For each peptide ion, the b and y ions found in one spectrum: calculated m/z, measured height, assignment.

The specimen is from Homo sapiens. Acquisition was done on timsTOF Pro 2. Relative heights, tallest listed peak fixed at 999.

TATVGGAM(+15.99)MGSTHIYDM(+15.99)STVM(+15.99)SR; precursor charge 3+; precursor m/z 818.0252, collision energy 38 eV
274.140	754	b_3
430.230	408	b_5
487.251	434	b_6
508.255	648	y_4
617.776	933	y_10^2
686.305	868	y_11^2
696.334	513	y_6
705.324	408	b_8
808.856	767	y_14^2
893.386	399	b_10
947.894	924	y_16^2
958.397	197	y_8
980.418	719	b_11
1011.923	500	y_18^2
1040.434	486	y_19^2
1081.465	302	b_12
1089.968	999	y_20^2
1121.460	513	y_9
1176.010	403	y_22^2

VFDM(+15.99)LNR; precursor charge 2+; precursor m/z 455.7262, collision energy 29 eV
289.162	365	y_2
362.171	492	b_3
402.246	393	y_3
549.281	430	y_4
622.291	370	b_5
664.308	813	y_5
811.377	999	y_6

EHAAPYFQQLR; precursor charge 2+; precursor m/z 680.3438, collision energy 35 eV
267.109	481	b_2
338.146	999	b_3
409.183	524	b_4
544.320	451	y_4
669.299	368	b_6
691.389	322	y_5
854.452	302	y_6
951.505	345	y_7
1022.542	295	y_8
1072.485	504	b_9
1093.579	365	y_9

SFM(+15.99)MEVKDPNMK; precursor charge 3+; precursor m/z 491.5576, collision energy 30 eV
245.128	254	y_4^2
278.153	362	y_2
392.196	567	y_3
416.223	999	y_7^2
489.249	459	y_4
541.238	370	b_9^2
546.265	578	y_9^2
598.260	225	b_10^2
604.276	342	y_5
619.783	304	y_10^2
642.226	360	b_5
693.317	410	y_11^2
732.371	628	y_6
831.439	428	y_7
960.482	97	y_8